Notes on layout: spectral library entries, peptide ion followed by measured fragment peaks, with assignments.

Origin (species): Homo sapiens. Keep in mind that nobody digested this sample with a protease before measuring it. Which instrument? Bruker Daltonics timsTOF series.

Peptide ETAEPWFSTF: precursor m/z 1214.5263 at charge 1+
> [284.136,44] [internal PW]
> [413.166,29]
> [431.199,130] [internal PWF]
> [500.223,55]
> [514.233,24]
> [518.233,61] [internal PWFS]
> [528.221,29] [b5]
> [542.234,23]
> [560.248,67] [internal EPWF]
> [572.231,30]
> [578.254,23]
> [583.261,24]
> [585.266,27]
> [601.275,61]
> [619.281,58] [internal PWFST]
> [631.281,34]
> [647.275,37]
> [668.298,49]
> [686.306,77] [a6]
> [696.294,65] [b6-H2O]
> [714.305,156] [b6]
> [732.328,47]
> [748.335,111]
> [766.350,56] [y6-H2O]
> [784.361,999] [y6]
> [815.370,26]
> [833.373,57] [a7]
> [843.361,111] [b7-H2O]
> [861.373,391] [b7]
> [877.393,25]
> [913.405,94] [y7]
> [920.405,28] [a8]
> [930.392,70] [b8-H2O]
> [948.407,195] [b8]
> [984.439,53] [y8]
> [1013.427,36]
> [1031.441,77] [b9-H2O]
> [1049.449,98] [b9]
> [1178.526,71]
> [1196.516,42] [parent-H2O]
P(correct): 99%

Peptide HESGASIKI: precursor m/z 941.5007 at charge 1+
> [349.120,68]
> [358.106,46]
> [459.245,50]
> [463.178,41]
> [482.197,140] [b5]
> [488.185,41]
> [492.236,59]
> [507.212,46]
> [523.205,42]
> [541.241,78] [a6]
> [546.216,45]
> [551.216,203] [b6-H2O]
> [559.233,46]
> [569.227,306] [b6]
> [575.281,42]
> [583.215,72]
> [636.293,49]
> [647.292,45]
> [654.321,226] [a7]
> [658.380,57] [y7-NH3]
> [664.298,674] [b7-H2O]
> [673.347,70]
> [675.404,395] [y7]
> [682.311,465] [b7]
> [691.355,62]
> [699.337,62]
> [727.375,56]
> [773.373,49]
> [792.380,83]
> [795.399,85]
> [804.447,290] [y8]
> [810.405,999] [b8]
> [828.410,113]
> [853.305,54]
> [888.459,41]
> [905.484,78]
> [907.432,133]
> [923.481,699] [parent-H2O]
> [924.500,135] [parent-H2O isotope]
> [943.475,897]
P(correct): 99%

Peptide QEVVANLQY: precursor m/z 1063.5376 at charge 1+
> [293.111,99]
> [357.171,236] [b3]
> [399.215,107] [internal EVVA]
> [411.203,122]
> [428.217,216]
> [438.231,106] [b4-H2O]
> [439.211,316] [b4-NH3]
> [455.151,101]
> [456.234,163] [b4]
> [497.300,105]
> [499.280,121]
> [509.258,127] [b5-H2O]
> [510.251,275] [b5-NH3]
> [526.270,188]
> [537.278,178] [y4]
> [569.233,93]
> [596.297,122]
> [608.283,510] [y5]
> [613.298,95]
> [623.308,115] [b6-H2O]
> [624.291,515] [b6-NH3]
> [638.312,104]
> [639.301,214]
> [641.322,400] [b6]
> [655.336,358]
> [668.302,105]
> [690.342,126] [y6-NH3]
> [707.374,124] [y6]
> [709.379,157]
> [736.395,176] [b7-H2O]
> [737.380,981] [b7-NH3]
> [754.401,999] [b7]
> [789.401,158] [y7-NH3]
> [806.437,100] [y7]
> [865.438,299] [b8-NH3]
> [882.459,266] [b8]
> [898.401,109]
> [947.436,110]
> [1029.495,134]
> [1045.525,579] [parent-H2O]
P(correct): 99%